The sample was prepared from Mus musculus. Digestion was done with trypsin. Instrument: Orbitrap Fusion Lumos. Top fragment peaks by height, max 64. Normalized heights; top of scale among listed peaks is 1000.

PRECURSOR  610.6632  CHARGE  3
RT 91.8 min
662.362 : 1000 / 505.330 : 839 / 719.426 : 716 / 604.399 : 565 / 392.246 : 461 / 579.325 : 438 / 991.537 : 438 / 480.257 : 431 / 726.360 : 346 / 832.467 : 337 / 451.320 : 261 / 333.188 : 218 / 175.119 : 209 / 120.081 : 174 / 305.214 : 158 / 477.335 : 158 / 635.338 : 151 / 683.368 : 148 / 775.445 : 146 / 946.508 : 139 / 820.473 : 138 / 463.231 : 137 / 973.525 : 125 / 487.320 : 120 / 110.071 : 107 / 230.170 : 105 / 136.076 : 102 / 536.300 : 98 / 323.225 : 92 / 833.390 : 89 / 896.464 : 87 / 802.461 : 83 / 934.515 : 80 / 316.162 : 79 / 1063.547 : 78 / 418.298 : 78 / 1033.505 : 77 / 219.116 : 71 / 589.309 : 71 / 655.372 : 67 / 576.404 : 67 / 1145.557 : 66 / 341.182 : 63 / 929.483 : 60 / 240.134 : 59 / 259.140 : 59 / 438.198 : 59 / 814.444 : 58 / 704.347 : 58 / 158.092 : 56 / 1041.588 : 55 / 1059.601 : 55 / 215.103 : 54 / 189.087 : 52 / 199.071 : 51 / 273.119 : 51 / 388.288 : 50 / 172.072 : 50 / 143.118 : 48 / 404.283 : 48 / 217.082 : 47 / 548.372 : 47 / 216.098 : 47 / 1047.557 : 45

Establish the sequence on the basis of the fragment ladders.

The precursor, m/z 610.6632 with charge state 3+, has neutral mass 1828.968 Da.

y-ion series, C-terminus onward, starting at 19.018 (water plus a proton):
y1 175.119: +156.101 = R
y3 333.188: +158.069 = a gap consistent with A + S, or G + T
y4 480.257: +147.069 = F
y5 579.325: +99.068 = V
y6 726.360: +147.035 = M(+15.99)
y8 896.464: +170.104 = a gap consistent with A + V, or G + L/I
Whole peptide (MH+) minus the last y ion: 933.51 = an open gap

b ions, from the N-terminus, starting at a proton (1.007):
b1 392.246: +391.239 = S with the terminal +304.21
b2 505.330: +113.084 = L/I
b3 604.399: +99.069 = V
b4 719.426: +115.027 = D
b5 820.473: +101.047 = T
b6 934.515: +114.042 = N
b7 991.537: +57.022 = G

Given the precursor mass, the b ion at 991.537 and the y ion at 726.360 break bonds that are 113.09 apart: L/I

These singly charged ions give only part of the sequence: (tmtpro)-SLVDTNGLM(ox)VF<158.069>R. Read L as L or I.

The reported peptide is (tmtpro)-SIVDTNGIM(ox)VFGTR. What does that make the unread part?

- GT: calculated 158.069, observed 158.069
The peptide's calculated mass is 1828.968 Da.

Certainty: 99%
Assignments:
y1: 175.119
y3: 333.188
y4: 480.257
y5: 579.325
y6: 726.360
y8: 896.464
b1: 392.246
b2: 505.330
b3: 604.399
b4: 719.426
b5: 820.473
b6: 934.515
b7: 991.537
y1-NH3: 158.092
y2-NH3: 259.140
y3-NH3: 316.162
y4-NH3: 463.231
y6-CH4SO: 662.362
y7-CH4SO: 775.445
y8-CH4SO: 832.467
y9-CH4SO: 946.508
y10-CH4SO: 1047.557
b2-H2O: 487.320
b5-H2O: 802.461
b7-H2O: 973.525
a2: 477.335
a3: 576.404
int. NG: 172.072
int. DT-CO: 189.087
int. DT-H2O: 199.071
int. VD: 215.103
int. TN: 216.098
int. DT: 217.082
int. TNG: 273.119
imm(F): 120.081
intact tag: 305.214